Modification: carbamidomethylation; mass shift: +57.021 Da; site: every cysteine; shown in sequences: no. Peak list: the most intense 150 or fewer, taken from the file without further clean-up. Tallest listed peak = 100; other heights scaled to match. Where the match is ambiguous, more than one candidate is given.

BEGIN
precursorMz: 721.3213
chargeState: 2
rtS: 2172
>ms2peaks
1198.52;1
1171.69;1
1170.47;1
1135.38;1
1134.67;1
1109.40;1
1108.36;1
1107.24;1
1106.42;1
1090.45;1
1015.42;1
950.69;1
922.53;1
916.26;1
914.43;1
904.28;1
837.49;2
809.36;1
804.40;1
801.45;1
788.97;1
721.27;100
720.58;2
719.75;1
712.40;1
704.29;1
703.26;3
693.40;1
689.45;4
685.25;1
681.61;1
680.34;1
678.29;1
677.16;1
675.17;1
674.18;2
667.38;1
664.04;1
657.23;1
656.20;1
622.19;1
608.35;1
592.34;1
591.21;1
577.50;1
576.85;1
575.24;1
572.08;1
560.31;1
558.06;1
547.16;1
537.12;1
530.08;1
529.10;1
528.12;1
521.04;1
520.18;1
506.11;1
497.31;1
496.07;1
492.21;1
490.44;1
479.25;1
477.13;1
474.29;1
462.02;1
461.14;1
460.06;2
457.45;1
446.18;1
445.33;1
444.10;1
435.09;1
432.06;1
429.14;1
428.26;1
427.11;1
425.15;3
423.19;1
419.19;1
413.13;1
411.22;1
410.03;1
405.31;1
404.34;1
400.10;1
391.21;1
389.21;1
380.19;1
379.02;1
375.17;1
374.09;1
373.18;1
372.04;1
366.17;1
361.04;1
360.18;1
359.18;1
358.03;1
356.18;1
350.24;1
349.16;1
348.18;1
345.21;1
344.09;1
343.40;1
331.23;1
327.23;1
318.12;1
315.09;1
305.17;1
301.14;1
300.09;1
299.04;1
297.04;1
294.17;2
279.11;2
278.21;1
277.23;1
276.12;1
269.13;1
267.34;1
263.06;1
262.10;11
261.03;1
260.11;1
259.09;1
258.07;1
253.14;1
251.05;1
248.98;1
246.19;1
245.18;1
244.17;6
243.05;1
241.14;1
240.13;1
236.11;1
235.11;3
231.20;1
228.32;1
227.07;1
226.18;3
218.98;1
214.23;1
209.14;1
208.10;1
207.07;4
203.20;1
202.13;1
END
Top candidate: SFVGM[Oxidation]DDPAMLDK
ID confidence: high, 99%
Modifications: oxidation on M5
Calculated mass: 1440.6265 Da
Mass error: +1.1 ppm
From protein: HTH-type transcriptional regulator IolR (iolR, P46337)
Residues: 149-161
Measured neutral mass: 1440.628 Da
Annotated peaks: 207.07 is a(2), 235.11 is b(2), 244.17 is y(2)-H2O, 262.10 is y(2), 373.18 is b(4)-H2O, 391.21 is b(4), 520.18 is b(5)-H2O, 674.18 is y(6), 675.17 is y(6) isotope, 712.40 is parent-H2O^2+, 904.28 is y(8), 1108.36 is y(10), 1109.40 is y(10) isotope

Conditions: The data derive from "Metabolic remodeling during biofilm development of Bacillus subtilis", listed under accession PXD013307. Source species: Bacillus subtilis subsp. subtilis NCIB 3610 = ATCC 6051 = DSM 10. Sample details: strain: NCIB 3610; material: pellicle biofilm cells; time: 32 h. The digesting enzyme was trypsin. Fragmented using HCD. Low-resolution MS/MS; allow 0.5 m/z on fragment masses.